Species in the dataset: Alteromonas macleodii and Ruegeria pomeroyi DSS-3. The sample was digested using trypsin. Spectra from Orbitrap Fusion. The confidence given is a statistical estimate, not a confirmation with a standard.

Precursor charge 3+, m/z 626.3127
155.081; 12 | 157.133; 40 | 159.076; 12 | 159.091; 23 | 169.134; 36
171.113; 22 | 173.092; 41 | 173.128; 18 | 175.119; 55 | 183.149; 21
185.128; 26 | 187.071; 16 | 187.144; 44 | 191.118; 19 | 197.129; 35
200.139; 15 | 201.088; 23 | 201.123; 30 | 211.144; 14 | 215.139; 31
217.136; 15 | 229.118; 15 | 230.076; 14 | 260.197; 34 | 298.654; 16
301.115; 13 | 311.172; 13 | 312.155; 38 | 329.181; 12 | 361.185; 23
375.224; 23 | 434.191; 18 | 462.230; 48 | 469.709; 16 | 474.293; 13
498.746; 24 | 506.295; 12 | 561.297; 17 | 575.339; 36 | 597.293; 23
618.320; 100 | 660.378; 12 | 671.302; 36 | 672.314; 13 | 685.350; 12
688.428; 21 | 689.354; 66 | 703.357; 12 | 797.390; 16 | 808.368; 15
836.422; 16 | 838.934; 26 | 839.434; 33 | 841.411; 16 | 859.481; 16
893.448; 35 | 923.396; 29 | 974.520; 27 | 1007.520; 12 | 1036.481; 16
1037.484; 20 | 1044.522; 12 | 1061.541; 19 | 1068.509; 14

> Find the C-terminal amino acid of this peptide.
R, arginine.

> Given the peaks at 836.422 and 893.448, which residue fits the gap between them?
Spacing 57.026 -> glycine (G), residue mass 57.021.

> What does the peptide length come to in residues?
Residues: 18.

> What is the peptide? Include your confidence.
- AEPVDMLDLGFAGVTGER: 0.90

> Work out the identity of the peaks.
y1 at 175.119 | y3 at 361.185 | y4 at 462.230 | y5 at 561.297 | y6 at 618.320 | y7 at 689.354 | y8 at 836.422 | y9 at 893.448 | b2 at 201.088 | a2 at 173.092 | internal-PVD at 312.155 | internal-AGVT at 329.181 | internal-PVDMLD at 671.302
Probably co-isolated: VADNITAMSDGNLTVDLK (3+), giving b2 at 171.113 | y2 at 260.197 | y3 at 375.224 | y4 at 474.293 | y5 at 575.339 | b7 at 685.350 | y6 at 688.428 | y8 at 859.481 | y9 at 974.520 | y10 at 1061.541